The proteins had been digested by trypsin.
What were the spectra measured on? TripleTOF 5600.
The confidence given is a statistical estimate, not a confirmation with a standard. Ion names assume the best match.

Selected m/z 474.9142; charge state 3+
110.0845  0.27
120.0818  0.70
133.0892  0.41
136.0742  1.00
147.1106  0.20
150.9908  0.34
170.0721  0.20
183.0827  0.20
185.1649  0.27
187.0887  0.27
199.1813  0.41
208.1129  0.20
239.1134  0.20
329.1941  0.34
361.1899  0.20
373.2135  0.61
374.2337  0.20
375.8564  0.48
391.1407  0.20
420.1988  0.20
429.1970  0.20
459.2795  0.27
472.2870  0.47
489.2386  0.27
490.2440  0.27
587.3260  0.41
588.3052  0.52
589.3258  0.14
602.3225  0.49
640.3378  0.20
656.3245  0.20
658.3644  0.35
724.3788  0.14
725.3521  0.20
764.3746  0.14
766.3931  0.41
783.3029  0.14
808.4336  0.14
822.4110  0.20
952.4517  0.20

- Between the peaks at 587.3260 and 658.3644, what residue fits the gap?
  Here the gap is 71.0384, a match for alanine (A) with its residue mass of 71.0371.

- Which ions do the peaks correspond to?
  y3 +TPR: 373.2135
y4 +V: 472.2870
y5 +D: 587.3260
y6 +A: 658.3644
b4: 489.2386
b5 +L: 602.3225
y6-H2O: 640.3378
a2: 185.1649
imm(Y): 136.0742

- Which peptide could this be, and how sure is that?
  1. IVM(+15.99)ELYADVTPR (confidence 99%)

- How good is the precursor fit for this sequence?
  Calculation gives m/z 474.9148, hence an error of -1.2 ppm.